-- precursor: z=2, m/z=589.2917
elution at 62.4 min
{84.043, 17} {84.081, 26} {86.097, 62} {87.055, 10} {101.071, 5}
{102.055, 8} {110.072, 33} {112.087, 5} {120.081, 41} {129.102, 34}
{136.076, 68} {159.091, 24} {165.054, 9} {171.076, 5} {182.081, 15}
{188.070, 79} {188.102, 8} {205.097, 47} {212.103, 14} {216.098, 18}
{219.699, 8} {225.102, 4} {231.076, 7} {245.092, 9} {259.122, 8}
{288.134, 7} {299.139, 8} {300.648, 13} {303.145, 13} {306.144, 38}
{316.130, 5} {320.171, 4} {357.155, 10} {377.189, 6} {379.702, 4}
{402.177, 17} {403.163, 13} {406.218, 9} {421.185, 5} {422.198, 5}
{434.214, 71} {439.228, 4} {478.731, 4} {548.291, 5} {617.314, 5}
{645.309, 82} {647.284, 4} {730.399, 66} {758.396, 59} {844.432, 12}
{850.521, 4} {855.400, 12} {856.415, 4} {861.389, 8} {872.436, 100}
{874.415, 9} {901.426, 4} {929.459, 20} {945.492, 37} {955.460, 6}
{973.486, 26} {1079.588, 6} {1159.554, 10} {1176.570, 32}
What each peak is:
- 205.097: y1 +W
- 306.144: y2 +T
- 320.171: b2 +RY
- 434.214: b3 +N
- 645.309: b5 +PN
- 758.396: b6 +L
- 379.702: b6^2
- 872.436: b7 +N
- 973.486: b8 +T
- 288.134: y2-H2O
- 402.177: y3-H2O
- 403.163: y3-NH3
- 303.145: b2-NH3
- 478.731: b8-NH3^2
- 406.218: a3
- 617.314: a5
- 730.399: a6
- 945.492: a8
- 188.102: int(NT-CO)
- 212.103: int(NP)
- 216.098: int(NT)
- 439.228: int(NPNL)
- 86.097: L/I immonium
- 87.055: N immonium
- 112.087: R-NH3 immonium
- 136.076: Y immonium
- 159.091: W immonium
Candidate: RYNPNLNTW (0.99)
Modified residues: none
Molecular formula: C53H76N16O15
Monoisotopic mass: 1176.5676 Da
Error: +1.1 ppm
Explained intensity: 62%
Backbone bonds with an ion: 6 of 8
Source protein: Kelch-like protein 11 (KLHL11, Q9NVR0)
Location: 425-433
Order not shown by the fragments: R1-Y2, P4-N5

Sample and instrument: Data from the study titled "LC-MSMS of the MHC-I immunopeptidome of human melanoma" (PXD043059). In terms of species, the sample is from Homo sapiens. Experimental condition: extract: MHC class I immunoprecipitated peptides. Measurement was carried out with no protease digestion. The mass spectrometer used for acquisition was orbitrap.